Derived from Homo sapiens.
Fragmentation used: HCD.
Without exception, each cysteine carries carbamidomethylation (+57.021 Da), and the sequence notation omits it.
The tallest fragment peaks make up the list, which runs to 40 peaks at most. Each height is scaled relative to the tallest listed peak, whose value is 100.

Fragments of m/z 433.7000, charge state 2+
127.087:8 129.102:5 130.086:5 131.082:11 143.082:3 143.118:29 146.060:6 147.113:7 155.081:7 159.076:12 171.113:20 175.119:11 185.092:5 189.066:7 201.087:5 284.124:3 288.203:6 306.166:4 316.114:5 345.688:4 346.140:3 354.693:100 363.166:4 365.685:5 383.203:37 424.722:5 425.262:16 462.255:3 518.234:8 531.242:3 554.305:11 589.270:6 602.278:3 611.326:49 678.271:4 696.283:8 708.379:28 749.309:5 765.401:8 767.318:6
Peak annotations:
ion	m/z
y1 +K	147.113
b2 +TG	159.076
y1-H2O	129.102
y1-NH3	130.086
a2	131.082
Potential peptides:
1. TGPGQ[+0.9840]YDK (80%)
2. TGPGQYDK as its M+1 isotope (5%)
The 1 Da shift has two readings: isotope or deamidation.